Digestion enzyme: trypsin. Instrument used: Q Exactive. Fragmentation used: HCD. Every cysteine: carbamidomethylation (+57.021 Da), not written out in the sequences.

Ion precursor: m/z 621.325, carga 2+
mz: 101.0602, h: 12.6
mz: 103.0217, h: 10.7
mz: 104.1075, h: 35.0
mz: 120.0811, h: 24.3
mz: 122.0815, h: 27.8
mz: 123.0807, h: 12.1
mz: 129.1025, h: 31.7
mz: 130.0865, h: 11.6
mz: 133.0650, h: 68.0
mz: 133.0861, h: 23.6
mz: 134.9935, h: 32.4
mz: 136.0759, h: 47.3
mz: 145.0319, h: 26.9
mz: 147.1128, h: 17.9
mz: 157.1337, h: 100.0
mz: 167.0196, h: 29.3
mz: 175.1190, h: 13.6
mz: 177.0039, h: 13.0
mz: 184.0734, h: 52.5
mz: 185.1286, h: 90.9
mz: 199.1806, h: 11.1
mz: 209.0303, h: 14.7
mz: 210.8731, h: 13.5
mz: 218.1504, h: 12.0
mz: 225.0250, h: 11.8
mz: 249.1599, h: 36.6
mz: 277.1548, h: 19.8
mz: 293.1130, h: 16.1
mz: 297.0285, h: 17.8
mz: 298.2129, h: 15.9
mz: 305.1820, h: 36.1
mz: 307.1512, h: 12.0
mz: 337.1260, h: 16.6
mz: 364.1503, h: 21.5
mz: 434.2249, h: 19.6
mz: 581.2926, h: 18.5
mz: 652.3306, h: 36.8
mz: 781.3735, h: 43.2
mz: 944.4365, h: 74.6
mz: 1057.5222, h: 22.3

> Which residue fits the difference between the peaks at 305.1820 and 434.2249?
A residue mass of 129.0426, that of glutamate (E), matches the observed gap of 129.0429.

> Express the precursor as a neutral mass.
Mass (neutral) 1240.635 Da, computed as (m/z − 1.00728) × 2.

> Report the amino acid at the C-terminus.
It is lysine (K).

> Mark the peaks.
120.0811: F immonium, 129.1025: y1-H2O, 130.0865: y1-NH3, 136.0759: Y immonium, 147.1128: y1, 157.1337: a2, 185.1286: b2, 218.1504: y2, 249.1599: int(IY-CO), 277.1548: int(IY), 293.1130: int(YE), 298.2129: b3, 305.1820: y3, 364.1503: int(YEA), 434.2249: y4, 581.2926: y5, 652.3306: y6, 781.3735: y7, 944.4365: y8, 1057.5222: y9

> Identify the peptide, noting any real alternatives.
ALIYEAFESAK (confidence 99%)

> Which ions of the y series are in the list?
y1, y2, y3, y4, y5, y6, y7, y8 and y9.

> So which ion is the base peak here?
At m/z 157.1337: a2, corresponding to the first 2 residues (AL), charge 1+, minus CO.

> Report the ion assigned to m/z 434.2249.
m/z 434.2249 is due to y4, that is, the last 4 residues (ESAK), charge 1+.